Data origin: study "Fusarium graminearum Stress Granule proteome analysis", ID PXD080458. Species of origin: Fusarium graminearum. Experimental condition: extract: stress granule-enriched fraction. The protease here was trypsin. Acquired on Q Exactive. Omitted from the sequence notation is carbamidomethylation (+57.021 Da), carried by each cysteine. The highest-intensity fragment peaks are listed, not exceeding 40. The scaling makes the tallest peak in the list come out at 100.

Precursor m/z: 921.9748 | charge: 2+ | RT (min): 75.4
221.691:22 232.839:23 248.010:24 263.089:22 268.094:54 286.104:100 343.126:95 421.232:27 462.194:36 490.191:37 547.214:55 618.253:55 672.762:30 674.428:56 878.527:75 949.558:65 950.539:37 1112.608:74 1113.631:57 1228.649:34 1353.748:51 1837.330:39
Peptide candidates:
1) (+42.01)-NEGFGALYAGFGPILFK - very likely
Modified residues: acetylation on the N-terminus
Explained intensity: 67%
Backbone bonds with an ion: 9 of 16
Protein match: Mitochondrial phosphate carrier protein (FUG_LOCUS55219, A0A4U9EVN5)
Location: 225-241
Species: Gibberella zeae
Measured neutral mass: 1841.935 Da
Interpreted peaks: 286.10: b2, 343.13: b3, 878.53: y8, 1112.61: y10, 949.56: y9, 674.43: y6, 618.25: b6, 547.21: b5, 268.09: b2-H2O, 1353.75: y13, 490.19: b4